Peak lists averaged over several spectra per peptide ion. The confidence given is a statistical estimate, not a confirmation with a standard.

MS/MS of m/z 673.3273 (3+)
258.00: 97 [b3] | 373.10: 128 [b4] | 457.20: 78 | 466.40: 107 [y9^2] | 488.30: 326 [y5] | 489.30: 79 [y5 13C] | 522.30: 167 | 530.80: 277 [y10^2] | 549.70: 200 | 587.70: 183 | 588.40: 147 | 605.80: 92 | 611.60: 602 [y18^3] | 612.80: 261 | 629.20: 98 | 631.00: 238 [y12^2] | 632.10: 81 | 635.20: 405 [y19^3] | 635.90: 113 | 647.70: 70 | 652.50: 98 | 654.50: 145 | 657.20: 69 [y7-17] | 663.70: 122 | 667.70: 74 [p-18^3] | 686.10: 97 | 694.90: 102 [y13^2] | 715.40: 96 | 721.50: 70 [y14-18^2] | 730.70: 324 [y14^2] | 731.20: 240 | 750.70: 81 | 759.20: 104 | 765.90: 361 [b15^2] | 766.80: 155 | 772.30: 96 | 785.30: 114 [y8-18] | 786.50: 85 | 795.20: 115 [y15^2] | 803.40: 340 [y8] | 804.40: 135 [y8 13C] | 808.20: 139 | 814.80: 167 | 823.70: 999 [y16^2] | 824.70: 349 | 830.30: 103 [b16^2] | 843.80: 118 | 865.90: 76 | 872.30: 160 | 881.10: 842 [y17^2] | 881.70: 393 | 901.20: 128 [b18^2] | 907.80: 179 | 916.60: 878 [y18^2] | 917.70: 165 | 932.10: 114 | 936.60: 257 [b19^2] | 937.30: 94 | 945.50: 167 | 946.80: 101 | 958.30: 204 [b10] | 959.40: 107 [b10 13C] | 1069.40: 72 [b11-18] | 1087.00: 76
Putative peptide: DAADGEAKAEEKEADKAAAK
Match confidence: 0.99
Bond coverage: 15 of 19

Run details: Material from Rattus norvegicus was analysed. Fragmented by CID. Fragments were measured at unit resolution, so match them within 0.5 m/z.